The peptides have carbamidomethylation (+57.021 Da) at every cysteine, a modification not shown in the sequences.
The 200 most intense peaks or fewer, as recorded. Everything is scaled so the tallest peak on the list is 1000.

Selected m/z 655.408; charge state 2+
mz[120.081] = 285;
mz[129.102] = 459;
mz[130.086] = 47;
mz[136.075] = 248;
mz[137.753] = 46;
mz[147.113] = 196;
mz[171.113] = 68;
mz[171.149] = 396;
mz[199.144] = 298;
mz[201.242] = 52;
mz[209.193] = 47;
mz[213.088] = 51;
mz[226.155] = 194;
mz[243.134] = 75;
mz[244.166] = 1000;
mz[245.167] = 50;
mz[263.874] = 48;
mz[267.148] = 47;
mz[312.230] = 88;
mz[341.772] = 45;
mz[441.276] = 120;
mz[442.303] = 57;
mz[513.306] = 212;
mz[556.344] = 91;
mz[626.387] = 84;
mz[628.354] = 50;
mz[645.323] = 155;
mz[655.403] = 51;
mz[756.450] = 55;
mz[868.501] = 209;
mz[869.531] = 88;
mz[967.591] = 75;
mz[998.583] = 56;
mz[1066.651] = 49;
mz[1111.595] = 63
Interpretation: VVLELKADVVPK, probability 99%
Cleavages seen: 9 of 11
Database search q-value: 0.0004
Organism: Homo sapiens
Measured neutral mass: 1308.801 Da
Order not fixed by the main ion series: A7-D8
Fragment ions:
147.11,y1+
244.17,y2+
442.30,y4+
628.35,y6+
756.45,y7+
869.53,y8+
998.58,y9+
556.34,y10++
199.14,b2+
312.23,b3+
441.28,b4+
868.50,b8+
967.59,b9+
1066.65,b10+
129.10,y1-H2O+
130.09,y1-NH3+
226.16,y2-H2O+
171.15,a2+
655.40,precursor++
243.13,int(LE)
245.17,y2+ 13C

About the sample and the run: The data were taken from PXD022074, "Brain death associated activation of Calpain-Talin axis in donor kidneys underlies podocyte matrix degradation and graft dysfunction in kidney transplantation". This sample is of Homo sapiens origin. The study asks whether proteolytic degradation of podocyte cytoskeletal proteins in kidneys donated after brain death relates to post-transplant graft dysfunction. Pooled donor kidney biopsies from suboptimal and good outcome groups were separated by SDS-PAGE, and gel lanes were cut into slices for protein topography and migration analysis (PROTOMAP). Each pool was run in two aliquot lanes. The sample: run type: fraction series; material: kidney cortex biopsy, pooled; fraction: gel slice 21. Proteins were digested with trypsin. Recorded on Q Exactive HF.